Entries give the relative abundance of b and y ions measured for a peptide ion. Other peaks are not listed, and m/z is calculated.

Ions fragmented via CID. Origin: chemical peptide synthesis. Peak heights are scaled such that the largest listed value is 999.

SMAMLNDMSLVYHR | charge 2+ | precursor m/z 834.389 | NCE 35
290.117: 209 = b(3)
312.178: 186 = y(2)
421.157: 81 = b(4)
453.237: 18 = y(7)^2+
475.241: 999 = y(3)
510.750: 24 = y(8)^2+
534.241: 123 = b(5)
567.772: 80 = y(9)^2+
574.310: 785 = y(4)
624.314: 201 = y(10)^2+
648.284: 55 = b(6)
687.394: 291 = y(5)
689.834: 460 = y(11)^2+
725.352: 621 = y(12)^2+
747.333: 41 = b(13)^2+
763.311: 193 = b(7)
774.426: 519 = y(6)
894.352: 270 = b(8)
905.466: 562 = y(7)
981.384: 83 = b(9)
1020.493: 401 = y(8)
1094.468: 76 = b(10)
1134.536: 984 = y(9)
1193.536: 127 = b(11)
1247.620: 402 = y(10)
1356.600: 33 = b(12)
1378.661: 94 = y(11)
1449.698: 45 = y(12)
1493.659: 151 = b(13)
1580.738: 2 = y(13)

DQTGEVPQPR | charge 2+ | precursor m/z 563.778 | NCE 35
175.119: 7 = y(1)
244.093: 166 = b(2)
272.172: 127 = y(2)
345.140: 84 = b(3)
363.201: 1 = y(6)^2+
400.230: 25 = y(3)
402.162: 21 = b(4)
442.235: 16 = y(8)^2+
497.283: 999 = y(4)
506.265: 18 = y(9)^2+
531.205: 194 = b(5)
596.352: 314 = y(5)
630.273: 531 = b(6)
725.394: 82 = y(6)
727.326: 18 = b(7)
782.416: 260 = y(7)
855.384: 122 = b(8)
883.463: 412 = y(8)
952.437: 10 = b(9)

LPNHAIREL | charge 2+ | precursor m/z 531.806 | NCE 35
211.144: 31 = b(2)
261.145: 9 = y(2)
265.668: 1 = y(4)^2+
267.145: 1 = b(5)^2+
325.187: 17 = b(3)
369.716: 255 = y(6)^2+
401.738: 89 = b(7)^2+
417.246: 163 = y(3)
426.738: 355 = y(7)^2+
462.246: 61 = b(4)
466.259: 235 = b(8)^2+
475.264: 999 = y(8)^2+
533.283: 1 = b(5)
601.367: 333 = y(5)
646.367: 58 = b(6)
738.426: 226 = y(6)
802.468: 30 = b(7)
852.469: 157 = y(7)
931.511: 7 = b(8)
949.521: 33 = y(8)

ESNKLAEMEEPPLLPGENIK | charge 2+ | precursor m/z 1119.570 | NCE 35
331.125: 6 = b(3)
374.240: 27 = y(3)
459.220: 28 = b(4)
503.282: 18 = y(4)
539.319: 11 = y(10)^2+
560.304: 26 = y(5)
572.304: 52 = b(5)
581.258: 9 = b(10)^2+
643.341: 47 = b(6)
657.357: 784 = y(6)
668.361: 7 = y(12)^2+
678.311: 10 = b(12)^2+
770.441: 222 = y(7)
772.384: 136 = b(7)
791.395: 14 = b(14)^2+
798.403: 8 = y(14)^2+
868.432: 26 = b(16)^2+
883.525: 40 = y(8)
890.464: 12 = y(16)^2+
903.424: 51 = b(8)
980.578: 59 = y(9)
989.975: 59 = b(18)^2+
1011.532: 37 = y(18)^2+
1032.467: 72 = b(9)
1055.048: 20 = y(19)^2+
1077.630: 999 = y(10)
1161.509: 290 = b(10)
1206.673: 119 = y(11)
1258.562: 21 = b(11)
1335.715: 77 = y(12)
1355.615: 8 = b(12)
1466.756: 93 = y(13)
1468.699: 170 = b(13)
1581.783: 146 = b(14)
1595.799: 38 = y(14)
1666.836: 45 = y(15)
1678.836: 8 = b(15)
1779.920: 13 = y(16)
1864.900: 4 = b(17)
1978.943: 4 = b(18)

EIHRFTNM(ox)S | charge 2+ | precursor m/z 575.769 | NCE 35
243.134: 16 = b(2)
253.085: 82 = y(2)
342.185: 1 = b(5)^2+
367.128: 160 = y(3)
380.193: 126 = b(3)
386.176: 2 = y(6)^2+
392.709: 7 = b(6)^2+
449.730: 88 = b(7)^2+
454.706: 999 = y(7)^2+
468.176: 92 = y(4)
511.248: 243 = y(8)^2+
523.248: 567 = b(8)^2+
536.294: 190 = b(4)
615.244: 143 = y(5)
683.362: 102 = b(5)
771.345: 314 = y(6)
784.410: 168 = b(6)
898.453: 98 = b(7)
908.404: 135 = y(7)
1045.488: 2 = b(8)

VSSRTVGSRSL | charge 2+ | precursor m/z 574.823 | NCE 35
187.108: 10 = b(2)
219.134: 61 = y(2)
260.148: 8 = y(5)^2+
266.148: 6 = b(5)^2+
315.682: 8 = b(6)^2+
344.193: 6 = b(7)^2+
375.235: 74 = y(3)
430.241: 248 = b(4)
438.257: 16 = y(8)^2+
462.267: 173 = y(4)
465.759: 999 = b(9)^2+
481.773: 201 = y(9)^2+
509.275: 545 = b(10)^2+
519.289: 361 = y(5)
531.289: 135 = b(5)
618.357: 221 = y(6)
630.357: 142 = b(6)
687.378: 74 = b(7)
719.405: 661 = y(7)
774.410: 82 = b(8)
962.538: 6 = y(9)

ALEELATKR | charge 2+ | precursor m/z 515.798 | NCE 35
175.119: 143 = y(1)
185.128: 309 = b(2)
238.153: 2 = y(4)^2+
294.695: 31 = y(5)^2+
303.214: 122 = y(2)
314.171: 148 = b(3)
359.216: 102 = y(6)^2+
404.262: 413 = y(3)
423.738: 881 = y(7)^2+
428.742: 9 = b(8)^2+
443.214: 239 = b(4)
475.299: 936 = y(4)
480.280: 446 = y(8)^2+
556.298: 118 = b(5)
588.383: 737 = y(5)
627.335: 87 = b(6)
717.425: 868 = y(6)
728.383: 53 = b(7)
846.468: 999 = y(7)
856.477: 35 = b(8)
959.552: 10 = y(8)

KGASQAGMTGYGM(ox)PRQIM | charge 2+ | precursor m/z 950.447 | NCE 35
344.193: 7 = b(4)
391.201: 3 = y(3)
445.213: 9 = b(10)^2+
472.251: 15 = b(5)
543.289: 43 = b(6)
547.302: 9 = y(4)
555.256: 4 = b(12)^2+
585.276: 25 = y(10)^2+
600.310: 16 = b(7)
644.355: 155 = y(5)
650.796: 10 = y(11)^2+
677.300: 1 = b(14)^2+
679.307: 1 = y(12)^2+
714.825: 6 = y(13)^2+
731.350: 57 = b(8)
755.350: 34 = b(15)^2+
778.855: 8 = y(14)^2+
791.390: 10 = y(6)
819.380: 53 = b(16)^2+
822.371: 22 = y(15)^2+
832.398: 62 = b(9)
848.412: 93 = y(7)
857.889: 22 = y(16)^2+
875.922: 115 = b(17)^2+
886.400: 999 = y(17)^2+
889.420: 30 = b(10)
1011.475: 28 = y(8)
1052.483: 56 = b(11)
1068.496: 95 = y(9)
1109.504: 14 = b(12)
1169.544: 89 = y(10)
1256.540: 65 = b(13)
1300.585: 34 = y(11)
1353.593: 1 = b(14)
1357.606: 103 = y(12)
1428.643: 47 = y(13)
1509.694: 3 = b(15)
1556.702: 13 = y(14)
1643.734: 9 = y(15)
1714.771: 9 = y(16)
1771.792: 12 = y(17)

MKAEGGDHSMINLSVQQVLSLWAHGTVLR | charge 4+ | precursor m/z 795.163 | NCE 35
228.138: 6 = y(6)^3+
259.126: 6 = b(5)^2+
260.143: 50 = b(2)
273.174: 4 = y(5)^2+
276.122: 12 = b(8)^3+
288.203: 25 = y(2)
331.180: 36 = b(3)
341.703: 52 = y(6)^2+
345.150: 22 = b(7)^2+
377.222: 30 = y(7)^2+
380.549: 18 = y(10)^3+
386.507: 24 = b(11)^3+
387.271: 32 = y(3)
413.679: 52 = b(8)^2+
418.244: 26 = y(11)^3+
424.522: 35 = b(12)^3+
451.266: 32 = y(12)^3+
457.195: 80 = b(9)^2+
460.222: 28 = b(4)
462.216: 18 = b(13)^3+
470.262: 132 = y(8)^2+
488.319: 55 = y(4)
491.227: 23 = b(14)^3+
517.244: 48 = b(5)
522.716: 97 = b(10)^2+
524.250: 32 = b(15)^3+
536.639: 54 = y(14)^3+
545.341: 188 = y(5)
566.936: 82 = b(16)^3+
569.662: 79 = y(15)^3+
570.320: 144 = y(10)^2+
574.265: 43 = b(6)
579.258: 230 = b(11)^2+
598.672: 26 = y(16)^3+
609.622: 75 = b(17)^3+
626.862: 169 = y(11)^2+
636.279: 292 = b(12)^2+
636.367: 292 = y(17)^3+
642.645: 85 = b(18)^3+
674.381: 107 = y(18)^3+
676.396: 234 = y(12)^2+
680.340: 165 = b(19)^3+
682.399: 315 = y(6)
689.292: 67 = b(7)
692.821: 474 = b(13)^2+
709.350: 85 = b(20)^3+
712.076: 134 = y(19)^3+
736.337: 309 = b(14)^2+
740.425: 255 = y(13)^2+
747.045: 110 = b(21)^3+
753.437: 300 = y(7)
755.756: 150 = y(20)^3+
785.871: 681 = b(15)^2+
804.454: 169 = y(14)^2+
826.351: 89 = b(8)
830.453: 112 = y(22)^3+
832.751: 33 = b(23)^3+
849.901: 300 = b(16)^2+
853.989: 296 = y(15)^2+
878.437: 86 = b(24)^3+
887.802: 82 = y(24)^3+
897.444: 999 = b(25)^3+
897.505: 999 = y(16)^2+
913.930: 285 = b(17)^2+
939.516: 355 = y(8)
949.824: 365 = y(26)^3+
954.047: 260 = y(17)^2+
963.464: 265 = b(18)^2+
1001.844: 93 = b(28)^3+
1011.068: 719 = y(18)^2+
1016.201: 289 = y(28)^3+
1020.006: 121 = b(19)^2+
1044.424: 301 = b(10)
1052.600: 135 = y(9)
1063.522: 88 = b(20)^2+
1067.610: 397 = y(19)^2+
1120.064: 52 = b(21)^2+
1139.632: 107 = y(10)
1157.508: 102 = b(11)
1176.646: 107 = y(21)^2+
1213.104: 26 = b(22)^2+
1245.176: 17 = y(22)^2+
1248.622: 29 = b(23)^2+
1252.716: 77 = y(11)
1271.551: 23 = b(12)
1302.689: 26 = y(23)^2+
1331.200: 11 = y(24)^2+
1345.662: 26 = b(25)^2+
1351.784: 36 = y(12)
1359.711: 16 = y(25)^2+
1384.635: 23 = b(13)
1459.751: 6 = y(27)^2+
1471.667: 16 = b(14)
1479.843: 10 = y(13)
1570.735: 11 = b(15)